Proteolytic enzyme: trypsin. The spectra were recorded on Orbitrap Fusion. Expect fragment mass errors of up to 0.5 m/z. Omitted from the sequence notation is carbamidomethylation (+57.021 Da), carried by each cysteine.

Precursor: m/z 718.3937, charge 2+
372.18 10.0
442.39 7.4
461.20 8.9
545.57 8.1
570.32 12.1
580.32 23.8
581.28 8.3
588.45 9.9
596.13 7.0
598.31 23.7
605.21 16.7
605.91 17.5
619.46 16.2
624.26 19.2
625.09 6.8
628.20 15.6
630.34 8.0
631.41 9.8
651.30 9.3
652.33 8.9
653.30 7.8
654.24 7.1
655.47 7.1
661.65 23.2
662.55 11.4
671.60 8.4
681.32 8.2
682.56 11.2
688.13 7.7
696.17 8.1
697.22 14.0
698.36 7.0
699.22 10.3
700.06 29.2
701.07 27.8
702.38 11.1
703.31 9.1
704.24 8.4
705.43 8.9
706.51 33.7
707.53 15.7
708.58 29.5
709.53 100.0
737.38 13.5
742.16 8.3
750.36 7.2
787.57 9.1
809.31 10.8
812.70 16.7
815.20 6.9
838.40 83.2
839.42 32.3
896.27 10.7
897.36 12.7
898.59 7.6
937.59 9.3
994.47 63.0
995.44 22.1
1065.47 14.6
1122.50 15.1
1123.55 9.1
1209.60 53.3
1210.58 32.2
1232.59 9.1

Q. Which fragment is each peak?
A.
ion	m/z
y5	461.20
y6	624.26
y7	737.38
y8	838.40
y9	937.59
y10	994.47
y11	1065.47
y12	1122.50
y13	1209.60
b5	442.39
b7	598.31
b13	1232.59
b7-H2O	580.32
b8-H2O	681.32
a7	570.32
precursor-H2O++	709.53
b7-H2O isotope	581.28
y6 isotope	625.09
y8 isotope	839.42
y10 isotope	995.44
y12 isotope	1123.55
y13 isotope	1210.58

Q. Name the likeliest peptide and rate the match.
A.
  ILSGAGVTLYEGAGK (prob. 99%)

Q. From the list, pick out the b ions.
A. b5, b7 and b13.

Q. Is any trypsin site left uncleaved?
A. There are none.

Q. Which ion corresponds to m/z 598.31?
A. Peak m/z 598.31 -> b7: the first 7 residues (ILSGAGV), charge 1+.